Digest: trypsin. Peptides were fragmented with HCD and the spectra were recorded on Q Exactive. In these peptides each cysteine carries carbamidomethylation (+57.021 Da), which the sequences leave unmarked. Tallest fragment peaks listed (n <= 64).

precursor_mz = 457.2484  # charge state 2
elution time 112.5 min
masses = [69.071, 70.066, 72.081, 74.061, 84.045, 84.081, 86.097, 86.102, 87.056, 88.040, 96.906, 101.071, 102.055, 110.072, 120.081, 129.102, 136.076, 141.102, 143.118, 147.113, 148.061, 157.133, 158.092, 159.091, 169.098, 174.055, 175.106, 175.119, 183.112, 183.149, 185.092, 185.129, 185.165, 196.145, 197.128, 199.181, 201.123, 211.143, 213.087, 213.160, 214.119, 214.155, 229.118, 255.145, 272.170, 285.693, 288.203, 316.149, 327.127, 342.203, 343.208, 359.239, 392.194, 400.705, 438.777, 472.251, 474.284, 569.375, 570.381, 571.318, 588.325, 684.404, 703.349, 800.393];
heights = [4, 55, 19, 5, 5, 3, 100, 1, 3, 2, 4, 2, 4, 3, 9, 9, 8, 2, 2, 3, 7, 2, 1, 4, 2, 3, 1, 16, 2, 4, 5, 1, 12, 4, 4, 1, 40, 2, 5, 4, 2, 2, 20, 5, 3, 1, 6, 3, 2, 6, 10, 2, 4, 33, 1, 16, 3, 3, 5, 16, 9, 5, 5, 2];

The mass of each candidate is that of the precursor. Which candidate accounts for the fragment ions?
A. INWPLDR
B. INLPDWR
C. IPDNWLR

C; IPDNWLR. Matched b and y ions: 3 for A, 3 for B and 8 for C.

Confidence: almost certain, 99%
Assignments: imm. P 70.07 | imm. L/I 86.10 | imm. N 87.06 | imm. D 88.04 | y1-NH3 158.09 | imm. W 159.09 | y1 175.12 | a2 183.15 | internal-PD-CO 185.09 | b2 211.14 | internal-PD 213.09 | y2 288.20 | internal-PDN 327.13 | y6-NH3^2 392.19 | y6^2 400.71 | y3 474.28 | y4 588.33 | y5 703.35 | y6 800.39